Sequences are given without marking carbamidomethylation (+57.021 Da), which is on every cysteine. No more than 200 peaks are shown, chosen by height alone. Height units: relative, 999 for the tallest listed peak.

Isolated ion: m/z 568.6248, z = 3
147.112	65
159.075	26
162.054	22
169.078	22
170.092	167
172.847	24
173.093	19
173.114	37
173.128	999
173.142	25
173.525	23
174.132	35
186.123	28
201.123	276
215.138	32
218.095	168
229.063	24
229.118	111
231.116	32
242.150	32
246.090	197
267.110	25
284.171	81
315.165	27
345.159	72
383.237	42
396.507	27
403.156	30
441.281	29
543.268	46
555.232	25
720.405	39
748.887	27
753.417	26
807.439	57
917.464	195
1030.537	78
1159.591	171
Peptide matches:
* TVNMVEINFLCVHK [99%]
Molecular formula: C75H122N20O21S2 | Mass error: -0.5 ppm | Backbone bonds with an ion: 8 of 13 | Protein: Probable glycylpeptide N-tetradecanoyltransferase (nmt-1, P46548) | Taxon: Caenorhabditis elegans | Precursor neutral mass: 1702.853 Da | Order taken from the database: T1-V2, M4-V5, E6-I7, N8-L10
Peak annotations: a2 (173.128), b2 (201.123), internal NM (246.090), y7 (917.464), y9 (1159.591), internal NM-CO (218.095), internal VE (229.118), y2 (284.171), internal VNM (345.159), y1 (147.112), y4 (543.268), y3 (383.237), a2 isotope (174.132), internal MV (231.116), b3 (315.165)

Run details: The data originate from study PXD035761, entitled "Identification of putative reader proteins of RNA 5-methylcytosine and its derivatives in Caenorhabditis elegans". The sample was taken from Caenorhabditis elegans. Recorded for this sample: material: whole worm lysate, RNA bait pulldown; time: gravid adult; medium: NGM plates with E. coli HB101. Enzymatic digestion was performed using trypsin. Instrument for these spectra: Q Exactive. These are deconvoluted peaks, so an ion of higher charge, the precursor included, can appear at its 1+ m/z.